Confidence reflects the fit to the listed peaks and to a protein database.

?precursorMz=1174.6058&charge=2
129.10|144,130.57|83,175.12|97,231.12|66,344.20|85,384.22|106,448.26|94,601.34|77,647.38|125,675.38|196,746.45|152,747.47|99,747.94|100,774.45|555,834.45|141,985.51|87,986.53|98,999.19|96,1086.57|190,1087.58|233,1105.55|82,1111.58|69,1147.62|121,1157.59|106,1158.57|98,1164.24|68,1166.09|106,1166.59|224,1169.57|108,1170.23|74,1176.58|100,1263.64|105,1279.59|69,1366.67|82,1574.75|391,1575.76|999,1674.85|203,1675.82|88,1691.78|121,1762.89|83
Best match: KYGVNIVPEFDTPGHALSFTR
Confidence in the match: 0.90
PTMs: none
Molecular formula: C108H162N28O31
Calculated mass: 2347.1961 Da
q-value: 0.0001
Species: Akkermansia muciniphila
Measured neutral mass: 2347.197 Da
Ions assigned:
| m/z | ion |
|---|---|
| 175.12 | y1 |
| 384.22 | GVNI internal |
| 448.26 | b4 |
| 647.38 | a6 |
| 675.38 | b6 |
| 746.45 | a7 |
| 774.45 | b7 |
| 985.51 | y9 |
| 1086.57 | y10 |
| 1087.58 | y10+i |
| 1147.62 | b10 |
| 1166.09 | parent-17(2+) |
| 1166.59 | parent-17(2+)+i |
| 1574.75 | y14 |

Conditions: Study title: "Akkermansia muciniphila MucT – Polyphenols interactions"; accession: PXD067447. Sample origin: Akkermansia muciniphila ATCC BAA-835. Recorded for this sample: strain: MucT (ATCC BAA-835); material: cells; medium: basal medium; treatment: vehicle control; time: 21 h. The protease here was trypsin. Fragment spectra were generated by HCD and measured on Orbitrap Exploris 480.